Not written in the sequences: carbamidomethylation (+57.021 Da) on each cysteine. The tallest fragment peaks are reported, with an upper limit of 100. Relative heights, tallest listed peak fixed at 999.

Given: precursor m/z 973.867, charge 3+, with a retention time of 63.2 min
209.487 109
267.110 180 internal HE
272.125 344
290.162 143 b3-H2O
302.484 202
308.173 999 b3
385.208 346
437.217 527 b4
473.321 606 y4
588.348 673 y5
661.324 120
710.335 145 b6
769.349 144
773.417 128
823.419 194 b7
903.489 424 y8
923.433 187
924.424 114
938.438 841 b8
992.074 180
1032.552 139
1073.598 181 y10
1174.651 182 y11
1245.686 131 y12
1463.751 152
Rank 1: VAHECILDLRPLKEATGITVDDVAKR
Estimated probability: 0.90
Alternative assignments: nothing close
Modifications: only the fixed ones | Molecular formula: C126H215N37O40S | Calculated mass: 2918.5648 Da | Share of listed intensity explained: 71% | Cleavages seen: 11 of 25 | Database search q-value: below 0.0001 | Observed mass: 2918.579 Da | Residues the ladder does not order: V1-H3, C5-I6, L9-E14, G17-I18, T19-D21, V23-R26

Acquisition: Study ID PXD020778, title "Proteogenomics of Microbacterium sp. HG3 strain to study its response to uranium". Taxonomy: Microbacterium sp. The digesting enzyme was trypsin. The mass spectrometer used for acquisition was Q Exactive HF.